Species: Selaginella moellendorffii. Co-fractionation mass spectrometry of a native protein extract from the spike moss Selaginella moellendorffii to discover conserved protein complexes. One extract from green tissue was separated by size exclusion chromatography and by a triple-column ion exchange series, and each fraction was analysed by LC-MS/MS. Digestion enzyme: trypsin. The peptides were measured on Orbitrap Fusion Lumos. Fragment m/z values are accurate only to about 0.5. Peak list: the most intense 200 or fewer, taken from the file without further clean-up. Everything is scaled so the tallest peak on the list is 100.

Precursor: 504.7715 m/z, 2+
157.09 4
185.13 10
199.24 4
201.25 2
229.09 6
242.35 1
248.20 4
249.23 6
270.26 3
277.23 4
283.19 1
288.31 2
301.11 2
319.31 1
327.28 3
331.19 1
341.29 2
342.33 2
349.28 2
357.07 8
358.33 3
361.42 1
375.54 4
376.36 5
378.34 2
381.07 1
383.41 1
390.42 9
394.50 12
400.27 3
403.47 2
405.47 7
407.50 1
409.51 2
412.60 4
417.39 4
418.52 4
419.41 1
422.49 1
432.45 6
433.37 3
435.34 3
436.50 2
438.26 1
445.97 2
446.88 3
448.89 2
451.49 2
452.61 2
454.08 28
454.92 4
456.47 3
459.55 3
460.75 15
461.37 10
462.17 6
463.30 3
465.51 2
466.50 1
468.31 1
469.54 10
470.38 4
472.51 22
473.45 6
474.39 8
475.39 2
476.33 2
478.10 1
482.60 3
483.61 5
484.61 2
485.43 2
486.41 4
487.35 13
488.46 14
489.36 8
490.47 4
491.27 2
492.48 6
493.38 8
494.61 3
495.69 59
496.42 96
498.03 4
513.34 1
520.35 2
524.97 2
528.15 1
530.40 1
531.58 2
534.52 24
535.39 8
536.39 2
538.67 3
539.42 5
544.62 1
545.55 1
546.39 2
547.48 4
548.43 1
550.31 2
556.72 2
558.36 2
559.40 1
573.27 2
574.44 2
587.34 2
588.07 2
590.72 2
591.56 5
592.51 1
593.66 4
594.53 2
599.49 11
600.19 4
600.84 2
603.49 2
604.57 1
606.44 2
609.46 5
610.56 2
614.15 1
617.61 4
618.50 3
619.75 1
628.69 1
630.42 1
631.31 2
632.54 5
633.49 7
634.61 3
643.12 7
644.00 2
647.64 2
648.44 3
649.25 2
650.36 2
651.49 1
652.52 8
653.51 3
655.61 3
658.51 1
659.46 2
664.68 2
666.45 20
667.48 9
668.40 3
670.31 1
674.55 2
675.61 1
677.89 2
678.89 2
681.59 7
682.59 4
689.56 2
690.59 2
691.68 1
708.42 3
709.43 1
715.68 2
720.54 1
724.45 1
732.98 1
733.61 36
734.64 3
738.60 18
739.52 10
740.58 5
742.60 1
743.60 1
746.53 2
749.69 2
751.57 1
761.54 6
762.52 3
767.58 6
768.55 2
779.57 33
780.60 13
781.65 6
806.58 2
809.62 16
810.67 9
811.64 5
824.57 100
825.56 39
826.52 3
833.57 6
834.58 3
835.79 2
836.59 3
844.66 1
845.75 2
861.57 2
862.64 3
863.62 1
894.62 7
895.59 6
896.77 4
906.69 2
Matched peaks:
248.20	y2+
376.36	y3+
652.52	y5+
824.57	y7+
469.54	y8++
185.13	b2+
157.09	a2+
495.69	precursor-H2O++
653.51	y5+ iso1
825.56	y7+ iso1
Match: ALGDYLQTK
Probability correct: 0.99
PTMs: none
Chemical formula: C45H73N11O15
Calculated monoisotopic mass: 1007.5288 Da
Mass error: -0.3 ppm
Intensity explained: 21%
Backbone bonds with an ion: 5 of 8
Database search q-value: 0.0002
Observed mass: 1007.528 Da
Residues the ladder does not order: G3-D4, Y5-L6, T8-K9